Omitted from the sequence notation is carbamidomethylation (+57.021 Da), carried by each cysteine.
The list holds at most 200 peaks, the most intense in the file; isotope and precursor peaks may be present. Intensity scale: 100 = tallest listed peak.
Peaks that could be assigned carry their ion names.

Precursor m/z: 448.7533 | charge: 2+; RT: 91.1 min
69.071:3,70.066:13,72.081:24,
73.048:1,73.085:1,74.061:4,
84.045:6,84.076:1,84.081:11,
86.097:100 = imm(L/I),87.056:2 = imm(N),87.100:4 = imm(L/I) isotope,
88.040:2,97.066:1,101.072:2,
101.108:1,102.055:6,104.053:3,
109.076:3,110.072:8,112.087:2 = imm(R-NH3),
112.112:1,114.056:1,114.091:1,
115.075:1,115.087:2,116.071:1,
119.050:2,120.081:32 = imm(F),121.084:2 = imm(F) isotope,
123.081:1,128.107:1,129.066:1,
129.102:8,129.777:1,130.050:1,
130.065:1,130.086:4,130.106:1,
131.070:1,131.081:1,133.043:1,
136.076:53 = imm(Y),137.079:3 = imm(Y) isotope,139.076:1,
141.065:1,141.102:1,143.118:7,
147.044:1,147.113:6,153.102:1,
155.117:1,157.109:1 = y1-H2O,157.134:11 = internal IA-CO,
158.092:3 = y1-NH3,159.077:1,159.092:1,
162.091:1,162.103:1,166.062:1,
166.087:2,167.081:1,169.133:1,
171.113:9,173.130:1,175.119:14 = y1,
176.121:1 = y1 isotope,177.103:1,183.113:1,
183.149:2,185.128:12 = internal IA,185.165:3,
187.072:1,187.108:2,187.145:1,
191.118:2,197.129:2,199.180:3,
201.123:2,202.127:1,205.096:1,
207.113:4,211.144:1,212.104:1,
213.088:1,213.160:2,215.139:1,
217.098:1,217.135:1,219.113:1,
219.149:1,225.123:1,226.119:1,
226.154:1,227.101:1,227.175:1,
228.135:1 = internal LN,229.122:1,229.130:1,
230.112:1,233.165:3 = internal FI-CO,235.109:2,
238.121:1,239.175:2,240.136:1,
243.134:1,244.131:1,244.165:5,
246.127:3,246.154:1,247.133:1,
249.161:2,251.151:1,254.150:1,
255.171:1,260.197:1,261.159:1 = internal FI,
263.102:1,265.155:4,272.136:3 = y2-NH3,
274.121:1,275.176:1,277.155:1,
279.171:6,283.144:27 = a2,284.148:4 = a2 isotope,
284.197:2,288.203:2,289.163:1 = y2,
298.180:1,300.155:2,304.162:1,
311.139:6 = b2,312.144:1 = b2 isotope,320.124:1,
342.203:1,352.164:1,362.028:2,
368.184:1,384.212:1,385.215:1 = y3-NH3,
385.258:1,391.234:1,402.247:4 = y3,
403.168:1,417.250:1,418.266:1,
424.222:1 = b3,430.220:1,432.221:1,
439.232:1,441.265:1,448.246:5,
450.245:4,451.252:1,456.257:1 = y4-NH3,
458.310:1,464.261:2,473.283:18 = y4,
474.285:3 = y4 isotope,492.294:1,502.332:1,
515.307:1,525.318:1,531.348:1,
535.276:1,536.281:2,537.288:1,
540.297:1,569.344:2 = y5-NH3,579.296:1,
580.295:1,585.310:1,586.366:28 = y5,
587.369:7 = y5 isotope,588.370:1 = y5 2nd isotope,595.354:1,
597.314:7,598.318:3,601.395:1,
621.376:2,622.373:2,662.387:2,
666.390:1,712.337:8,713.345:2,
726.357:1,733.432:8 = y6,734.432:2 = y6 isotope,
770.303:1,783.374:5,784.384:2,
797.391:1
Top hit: YFIALNR
Estimated confidence: confident, 99%
Theoretical neutral mass: 895.4916 Da
Intensity explained: 56%

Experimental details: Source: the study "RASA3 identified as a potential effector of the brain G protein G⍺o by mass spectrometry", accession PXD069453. Sample organism: Mus musculus. Sample conditions: material: whole brain lysate immunoprecipitate; treatment: anti-Gαo IP, GTPγS; dose: 100 µM nucleotide; extract: gel plug in-gel tryptic digest. The proteins underwent trypsin digestion. MS/MS acquired on Q Exactive Plus.